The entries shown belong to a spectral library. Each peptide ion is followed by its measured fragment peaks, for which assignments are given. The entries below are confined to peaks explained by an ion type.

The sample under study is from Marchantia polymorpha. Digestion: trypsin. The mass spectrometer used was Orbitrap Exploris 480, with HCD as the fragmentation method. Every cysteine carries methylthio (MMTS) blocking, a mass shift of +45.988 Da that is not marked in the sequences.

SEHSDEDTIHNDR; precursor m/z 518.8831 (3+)
(175.12 373) (y1) | (189.09 193) (a2)
(225.10 134) (int HS) | (271.13 539) (y4++)
(290.15 87) (y2) | (354.14 149) (b3)
(378.19 122) (y6++) | (404.19 436) (y3)
(446.86 118) (y11+++) | (524.22 84) (y4-NH3)
(541.25 1000) (y4) | (601.26 199) (y10++)
(667.23 87) (b6-H2O) | (669.79 80) (y11++)
(685.24 84) (b6) | (800.27 111) (b7)
(883.31 112) (b8-H2O) | (901.32 130) (b8)
(1114.47 95) (y9)
ID confidence: 99%

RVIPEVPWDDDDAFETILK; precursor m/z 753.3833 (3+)
(120.08 433) (b2-NH3++) | (129.10 70) (y1-H2O)
(147.11 61) (y1) | (159.08 86) (int DA-CO)
(159.09 63) (imm(W)) | (187.07 89) (int DA)
(215.14 92) (int TI) | (256.14 171) (int PW-CO)
(260.20 94) (y2) | (284.14 135) (int PW)
(326.17 69) (int PEV) | (360.16 136) (int FET-H2O)
(369.26 165) (b3) | (378.16 72) (int FET)
(399.17 124) (int PWD) | (474.33 102) (y4)
(514.19 54) (int PWDD) | (567.36 62) (a5)
(595.35 1000) (b5) | (603.37 94) (y5)
(666.43 313) (a6) | (694.42 855) (b6)
(744.24 64) (int PWDDDD) | (750.44 87) (y6)
(782.86 172) (y13++) | (821.48 76) (y7)
(936.50 110) (y8) | (1051.53 76) (y9)
(1166.55 87) (y10) | (1281.58 241) (y11)
(1467.67 124) (y12) | (1564.71 78) (y13)
ID confidence: 99%

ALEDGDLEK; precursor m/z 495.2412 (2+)
(129.10 169) (y1-H2O) | (130.09 103) (y1-NH3)
(147.11 182) (y1) | (157.13 1000) (a2)
(185.13 227) (b2) | (201.12 64) (int DL-CO)
(215.14 90) (int LE-CO) | (227.07 32) (int ED-H2O)
(229.12 33) (int DL) | (243.13 90) (int LE)
(245.08 26) (int ED) | (258.14 143) (y2-H2O)
(276.15 153) (y2) | (288.08 66) (int DGD)
(389.24 116) (y3) | (401.17 23) (int DGDL)
(417.12 54) (int EDGD) | (504.27 25) (y4)
(561.29 181) (y5) | (676.31 230) (y6)
(787.35 172) (y7-H2O) | (805.36 441) (y7)
(918.44 32) (y8)
ID confidence: 99%